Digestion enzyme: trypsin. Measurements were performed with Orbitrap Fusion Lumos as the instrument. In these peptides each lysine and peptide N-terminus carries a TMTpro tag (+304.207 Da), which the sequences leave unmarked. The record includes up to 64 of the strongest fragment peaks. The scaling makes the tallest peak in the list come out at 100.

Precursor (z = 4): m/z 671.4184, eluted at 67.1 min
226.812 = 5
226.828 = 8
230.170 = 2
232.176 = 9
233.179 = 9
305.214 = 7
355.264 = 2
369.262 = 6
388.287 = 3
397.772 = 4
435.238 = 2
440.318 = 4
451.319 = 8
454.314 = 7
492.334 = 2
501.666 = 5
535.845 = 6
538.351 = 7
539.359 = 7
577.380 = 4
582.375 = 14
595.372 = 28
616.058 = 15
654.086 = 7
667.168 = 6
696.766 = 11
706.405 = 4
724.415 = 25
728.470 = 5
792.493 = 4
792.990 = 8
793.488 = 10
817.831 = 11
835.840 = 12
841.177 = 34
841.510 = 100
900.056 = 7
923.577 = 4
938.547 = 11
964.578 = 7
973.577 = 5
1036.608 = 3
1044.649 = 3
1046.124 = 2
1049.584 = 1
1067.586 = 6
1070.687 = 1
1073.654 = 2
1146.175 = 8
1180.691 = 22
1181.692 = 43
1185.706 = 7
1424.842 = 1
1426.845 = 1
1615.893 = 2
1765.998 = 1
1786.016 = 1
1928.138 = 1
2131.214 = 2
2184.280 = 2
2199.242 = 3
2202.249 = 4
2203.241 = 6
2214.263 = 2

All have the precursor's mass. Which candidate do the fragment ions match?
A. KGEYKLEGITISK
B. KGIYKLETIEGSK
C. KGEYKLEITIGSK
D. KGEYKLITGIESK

Which one? B, KGIYKLETIEGSK. Number of matched b and y ions: 6 for A, 19 for B, 9 for C and 9 for D.

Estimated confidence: 0.99
Peaks accounted for: 305.21 = intact tag; 369.26 = b1++; 397.77 = b2++; 451.32 = y1; 454.31 = b3++; 501.67 = b5+++; 535.85 = b4++; 538.35 = y2; 539.36 = b6+++; 582.38 = b7+++; 595.37 = y3; 616.06 = b8+++; 667.17 = precursor-NH3++++; 696.77 = b10+++; 706.41 = y4-H2O; 724.42 = y4; 923.58 = b8++; 938.55 = y6; 964.58 = y12-H2O++; 973.58 = y12++; 1044.65 = b10++; 1049.58 = y7-H2O; 1067.59 = y7; 1070.69 = b4; 1928.14 = y12-H2O